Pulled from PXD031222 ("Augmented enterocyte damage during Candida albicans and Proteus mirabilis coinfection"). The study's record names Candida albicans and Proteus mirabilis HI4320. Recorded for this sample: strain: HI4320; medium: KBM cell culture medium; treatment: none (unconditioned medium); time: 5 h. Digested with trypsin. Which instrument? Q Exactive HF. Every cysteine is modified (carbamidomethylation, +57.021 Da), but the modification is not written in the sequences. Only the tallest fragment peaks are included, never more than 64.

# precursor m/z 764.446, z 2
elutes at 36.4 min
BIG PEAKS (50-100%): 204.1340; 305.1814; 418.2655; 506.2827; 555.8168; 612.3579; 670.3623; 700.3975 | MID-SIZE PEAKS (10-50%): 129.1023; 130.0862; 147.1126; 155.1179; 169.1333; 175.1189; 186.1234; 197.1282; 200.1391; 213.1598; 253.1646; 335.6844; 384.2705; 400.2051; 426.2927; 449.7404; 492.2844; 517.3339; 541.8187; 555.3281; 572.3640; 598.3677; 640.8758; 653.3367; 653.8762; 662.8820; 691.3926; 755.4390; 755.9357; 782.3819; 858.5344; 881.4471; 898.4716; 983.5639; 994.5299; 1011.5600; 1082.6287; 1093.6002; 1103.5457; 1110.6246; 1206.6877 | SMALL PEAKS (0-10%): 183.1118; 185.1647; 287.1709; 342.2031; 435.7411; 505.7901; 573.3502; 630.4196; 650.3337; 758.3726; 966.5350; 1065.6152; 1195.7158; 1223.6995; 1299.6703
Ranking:
1. IRREDEVIVLTGK [0.99]
Mods: none; Share of listed intensity explained: 74%; Bond coverage: 9 of 12; Order not shown by the fragments: I1-R3, E4-D5
Fragment assignments: 147.11 -> y1, 204.13 -> y2, 305.18 -> y3, 418.27 -> y4, 517.33 -> y5, 630.42 -> y6, 858.53 -> y8, 426.29 -> b3, 670.36 -> b5, 400.21 -> b6(2+), 898.47 -> b7, 449.74 -> b7(2+), 1011.56 -> b8, 506.28 -> b8(2+), 1110.62 -> b9, 555.82 -> b9(2+), 1223.70 -> b10, 612.36 -> b10(2+), 662.88 -> b11(2+), 691.39 -> b12(2+), 129.10 -> y1-H2O, 130.09 -> y1-NH3, 186.12 -> y2-H2O, 287.17 -> y3-H2O, 253.16 -> b2-NH3, 653.34 -> b5-NH3, 782.38 -> b6-NH3, 881.45 -> b7-NH3, 994.53 -> b8-NH3, 1093.60 -> b9-NH3, 1206.69 -> b10-NH3, 653.88 -> b11-H2O(2+), 983.56 -> a8, 1082.63 -> a9, 1195.72 -> a10, 755.44 -> p-H2O(2+), 755.94 -> p-NH3(2+), 185.16 -> int. VI-CO, 213.16 -> int. VI, 342.20 -> int. EVI